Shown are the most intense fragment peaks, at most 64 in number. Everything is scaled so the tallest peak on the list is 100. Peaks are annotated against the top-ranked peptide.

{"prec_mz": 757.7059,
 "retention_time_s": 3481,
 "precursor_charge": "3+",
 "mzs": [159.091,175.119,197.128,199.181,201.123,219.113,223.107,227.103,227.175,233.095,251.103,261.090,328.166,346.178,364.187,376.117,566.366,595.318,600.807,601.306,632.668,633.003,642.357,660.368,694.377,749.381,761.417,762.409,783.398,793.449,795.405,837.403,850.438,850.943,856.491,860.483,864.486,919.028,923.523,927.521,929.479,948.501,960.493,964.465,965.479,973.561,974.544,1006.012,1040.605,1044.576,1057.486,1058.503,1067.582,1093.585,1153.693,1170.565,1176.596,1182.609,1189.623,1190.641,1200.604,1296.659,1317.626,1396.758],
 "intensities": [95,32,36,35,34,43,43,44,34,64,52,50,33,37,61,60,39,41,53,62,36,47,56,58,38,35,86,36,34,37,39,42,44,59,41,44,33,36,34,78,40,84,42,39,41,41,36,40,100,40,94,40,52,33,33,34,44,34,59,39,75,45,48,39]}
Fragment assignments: y6 642.36, y8 856.49, y9 927.52, y10 1040.61, y11 1153.69, y15 2+ 850.44, y17 2+ 948.50, y17 3+ 632.67, y18 2+ 1006.01, b2 261.09, b3 376.12, y14-H2O 2+ 761.42, a2 233.10, y17 3+ isotope 633.00, y15 2+ isotope 850.94
Match: MEDPVC[+57.0215]E[+14.0157]NEILATLHAISSK
ID confidence: 0.20
Next best: MEDPVC[+57.0215]ENE[+14.0157]ILATLHAISSK, probability 0.15; something else, probability 0.65
Measured neutral mass: 2270.096 Da

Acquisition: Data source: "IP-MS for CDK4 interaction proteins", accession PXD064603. Sample species: Homo sapiens. Experimental condition: strain: HEK-293T; material: cells; genotype: Flag-CDK4 overexpression; treatment: anti-Flag immunoprecipitation; time: 48 h after transfection; extract: Flag M2-agarose pull-down, SDS-PAGE. The protease used was trypsin. Instrument used: Orbitrap Fusion Lumos. Fragmentation used: HCD.